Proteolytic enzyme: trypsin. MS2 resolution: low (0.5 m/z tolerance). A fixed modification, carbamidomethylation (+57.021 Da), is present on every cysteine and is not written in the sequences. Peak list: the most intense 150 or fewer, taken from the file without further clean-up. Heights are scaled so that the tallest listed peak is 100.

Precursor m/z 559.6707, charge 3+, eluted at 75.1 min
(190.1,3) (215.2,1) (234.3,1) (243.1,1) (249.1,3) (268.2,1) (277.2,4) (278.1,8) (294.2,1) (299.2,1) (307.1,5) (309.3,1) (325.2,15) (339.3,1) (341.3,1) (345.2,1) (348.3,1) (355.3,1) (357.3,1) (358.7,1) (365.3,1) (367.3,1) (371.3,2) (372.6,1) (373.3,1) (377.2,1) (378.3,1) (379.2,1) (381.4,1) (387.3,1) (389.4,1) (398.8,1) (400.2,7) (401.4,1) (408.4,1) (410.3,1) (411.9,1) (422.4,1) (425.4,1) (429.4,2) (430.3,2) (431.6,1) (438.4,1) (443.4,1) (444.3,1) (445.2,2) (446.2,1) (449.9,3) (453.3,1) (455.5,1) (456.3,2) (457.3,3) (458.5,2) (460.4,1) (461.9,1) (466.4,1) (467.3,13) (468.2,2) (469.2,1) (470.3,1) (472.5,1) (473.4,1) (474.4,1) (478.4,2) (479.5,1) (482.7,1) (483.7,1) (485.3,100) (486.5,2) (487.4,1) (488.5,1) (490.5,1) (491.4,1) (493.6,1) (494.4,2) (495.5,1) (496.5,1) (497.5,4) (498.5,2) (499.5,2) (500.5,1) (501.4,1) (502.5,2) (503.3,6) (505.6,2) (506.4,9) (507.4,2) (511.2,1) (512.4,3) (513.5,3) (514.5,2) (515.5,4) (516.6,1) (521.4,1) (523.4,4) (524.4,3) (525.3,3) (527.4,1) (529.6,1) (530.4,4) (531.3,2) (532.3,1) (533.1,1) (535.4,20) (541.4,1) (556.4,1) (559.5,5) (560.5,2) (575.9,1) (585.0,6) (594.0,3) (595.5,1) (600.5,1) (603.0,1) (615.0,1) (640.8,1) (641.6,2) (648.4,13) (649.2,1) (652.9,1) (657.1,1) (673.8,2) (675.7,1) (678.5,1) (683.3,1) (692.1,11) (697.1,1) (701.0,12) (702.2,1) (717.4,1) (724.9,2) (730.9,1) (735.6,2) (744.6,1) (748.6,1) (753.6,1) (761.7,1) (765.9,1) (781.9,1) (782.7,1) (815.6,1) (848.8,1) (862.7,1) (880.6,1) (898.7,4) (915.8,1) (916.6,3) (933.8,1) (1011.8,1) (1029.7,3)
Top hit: YITLGPVATLLGLAFK (confident, 99%)
PTMs: none; Theoretical neutral mass: 1675.9913 Da; Error: -0.6 ppm; Share of listed intensity explained: 29%; Backbone bonds with an ion: 7 of 15
What each peak is:
- 478.4: y4
- 535.4: y5
- 648.4: y6
- 325.2: y6 2+
- 467.3: y9 2+
- 594.0: y12 2+
- 701.0: y14 2+
- 916.6: b9
- 1029.7: b10
- 515.5: b10 2+
- 530.4: b5-H2O
- 449.9: b9-H2O 2+
- 506.4: b10-H2O 2+
- 249.1: a2
- 692.1: y14-H2O 2+ or b14 2+
- 531.3: b5-H2O isotope